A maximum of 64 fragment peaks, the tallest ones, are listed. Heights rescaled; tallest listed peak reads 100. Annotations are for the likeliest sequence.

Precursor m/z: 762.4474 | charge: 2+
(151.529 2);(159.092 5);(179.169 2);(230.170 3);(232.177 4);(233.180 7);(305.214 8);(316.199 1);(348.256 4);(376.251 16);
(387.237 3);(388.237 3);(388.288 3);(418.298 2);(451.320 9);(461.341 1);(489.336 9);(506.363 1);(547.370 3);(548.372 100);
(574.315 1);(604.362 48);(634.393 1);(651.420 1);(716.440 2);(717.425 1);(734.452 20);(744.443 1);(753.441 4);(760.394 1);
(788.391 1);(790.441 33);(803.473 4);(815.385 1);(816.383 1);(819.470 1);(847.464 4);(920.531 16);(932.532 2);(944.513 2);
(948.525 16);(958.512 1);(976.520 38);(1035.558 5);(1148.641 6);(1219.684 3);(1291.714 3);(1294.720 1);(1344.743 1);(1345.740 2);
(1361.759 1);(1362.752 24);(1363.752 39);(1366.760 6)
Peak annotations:
mz,ion
159.092,imm W
305.214,tag ion
348.256,a1
376.251,b1
451.320,y1
461.341,a2
489.336,b2
548.372,y2
604.362,b3
716.440,y3-H2O
717.425,y3-NH3
734.452,y3
753.441,prec-H2O++
790.441,b4
920.531,y4
948.525,a5
958.512,b5-H2O
976.520,b5
1035.558,y5
1148.641,y6
Best hit: [+304.2071]-ALDWWPK[+304.2071] (near certain, 99%)
Elemental formula: C62[13C]14H112N12[15N]4O16
Calculated mass: 1522.8793 Da
Bonds covered: 6 of 6
Residues whose order the peaks leave open: none

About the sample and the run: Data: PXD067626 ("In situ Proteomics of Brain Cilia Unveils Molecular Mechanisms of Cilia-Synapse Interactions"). The sample derives from Mus musculus. Proteolytic enzyme: trypsin. Acquired with HCD fragmentation.